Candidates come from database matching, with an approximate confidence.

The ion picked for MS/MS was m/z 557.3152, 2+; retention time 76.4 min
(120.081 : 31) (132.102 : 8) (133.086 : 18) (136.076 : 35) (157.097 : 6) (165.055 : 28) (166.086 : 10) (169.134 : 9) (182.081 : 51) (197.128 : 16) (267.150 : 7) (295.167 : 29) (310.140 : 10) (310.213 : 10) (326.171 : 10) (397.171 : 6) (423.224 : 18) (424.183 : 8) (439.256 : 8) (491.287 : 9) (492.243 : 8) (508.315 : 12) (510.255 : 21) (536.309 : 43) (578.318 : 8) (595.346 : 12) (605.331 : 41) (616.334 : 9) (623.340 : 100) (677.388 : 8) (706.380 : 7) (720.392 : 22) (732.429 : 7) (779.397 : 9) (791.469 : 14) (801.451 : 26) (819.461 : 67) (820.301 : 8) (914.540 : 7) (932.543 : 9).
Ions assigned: {"136.08": "Imm-Y", "157.10": "a2", "169.13": "int. PV-CO", "182.08": "y1", "197.13": "int. PV", "295.17": "y2", "310.14": "int. PPD", "310.21": "int. LPV", "326.17": "int. PDL", "397.17": "b4", "423.22": "int. PPDL", "439.26": "int. PDLL", "491.29": "y4", "492.24": "b5-H2O", "510.26": "b5", "536.31": "int. PPDLL", "595.35": "a6", "605.33": "b6-H2O", "623.34": "b6", "720.39": "b7", "791.47": "a8", "801.45": "b8-H2O", "819.46": "b8", "914.54": "b9-H2O", "932.54": "b9"}
Putative peptide: SPPDLLPVLY
P(correct): 99%
Could also be: none
Monoisotopic mass: 1112.6118 Da | Matched intensity: 77% | Bond coverage: 6 of 9 | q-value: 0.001 | Source protein: DNA ligase 1 (LIG1, P18858) | Neutral mass: 1112.616 Da | Residues the ladder does not order: S1-D4

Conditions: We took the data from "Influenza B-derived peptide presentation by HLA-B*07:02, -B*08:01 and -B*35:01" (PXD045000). The biological source of the sample is Homo sapiens. Experimental condition: strain: C1R.B*35:01; material: B-lymphoblastoid cells; genotype: transfected with HLA-B*35:01; treatment: uninfected; extract: HLA class I peptides immunopurified with W6/32 antibody; fraction: pool 9. Which protease was used? None; the peptides were measured undigested. What were the spectra measured on? Q Exactive.